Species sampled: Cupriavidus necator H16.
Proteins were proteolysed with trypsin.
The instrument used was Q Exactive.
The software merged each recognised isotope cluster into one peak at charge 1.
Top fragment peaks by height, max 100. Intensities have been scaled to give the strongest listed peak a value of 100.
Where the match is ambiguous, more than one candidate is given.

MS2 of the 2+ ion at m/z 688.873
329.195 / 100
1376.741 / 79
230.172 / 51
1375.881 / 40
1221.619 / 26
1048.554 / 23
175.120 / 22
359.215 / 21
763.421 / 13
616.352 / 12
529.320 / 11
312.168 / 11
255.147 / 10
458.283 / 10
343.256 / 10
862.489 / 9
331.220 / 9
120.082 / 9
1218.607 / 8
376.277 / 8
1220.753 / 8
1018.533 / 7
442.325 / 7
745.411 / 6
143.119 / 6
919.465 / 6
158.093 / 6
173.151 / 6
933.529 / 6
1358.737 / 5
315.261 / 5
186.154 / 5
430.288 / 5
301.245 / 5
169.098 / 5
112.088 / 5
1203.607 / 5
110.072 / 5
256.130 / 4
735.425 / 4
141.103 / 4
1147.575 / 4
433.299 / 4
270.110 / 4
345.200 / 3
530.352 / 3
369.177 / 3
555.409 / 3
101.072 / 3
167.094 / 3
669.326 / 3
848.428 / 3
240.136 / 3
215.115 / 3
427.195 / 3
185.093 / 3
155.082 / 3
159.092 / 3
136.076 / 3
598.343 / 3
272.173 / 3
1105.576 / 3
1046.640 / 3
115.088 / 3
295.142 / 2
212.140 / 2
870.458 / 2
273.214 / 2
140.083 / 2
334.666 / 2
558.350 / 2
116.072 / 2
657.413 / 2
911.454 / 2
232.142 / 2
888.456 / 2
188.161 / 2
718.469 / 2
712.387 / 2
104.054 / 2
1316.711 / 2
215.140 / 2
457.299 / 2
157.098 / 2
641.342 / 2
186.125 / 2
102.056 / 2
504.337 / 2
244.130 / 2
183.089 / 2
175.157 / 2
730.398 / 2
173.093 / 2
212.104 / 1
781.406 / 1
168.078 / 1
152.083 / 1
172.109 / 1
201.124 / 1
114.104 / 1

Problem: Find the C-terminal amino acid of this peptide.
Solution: R, that is, arginine.

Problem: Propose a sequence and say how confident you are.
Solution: {"[TMT6plex]-EVASFVADGPR": 0.99}

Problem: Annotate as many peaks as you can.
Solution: y3 329.20, prec 1376.74, cleaved tag 230.17, b8 1048.55, y1 175.12, b1 359.22, b5 763.42, b4 616.35, b3 529.32, y3-NH3 312.17, y2-NH3 255.15, b2 458.28, b6 862.49, a1 331.22, imm F 120.08, y10 1018.53, b5-H2O 745.41, y9 919.47, y1-NH3 158.09, b7 933.53, a2 430.29, imm R-NH3 112.09, a5 735.43, internal DGP 270.11, y8 848.43, y4-NH3 427.20, internal GP 155.08, b4-H2O 598.34, y2 272.17, b9 1105.58, imm E 102.06

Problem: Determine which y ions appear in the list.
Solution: y1, y2, y3, y8, y9 and y10.

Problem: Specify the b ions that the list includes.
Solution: b1, b2, b3, b4, b5, b6, b7, b8 and b9.

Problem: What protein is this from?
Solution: Uncharacterized protein (H16_A0741, Q0KDN2), residues 211 to 221.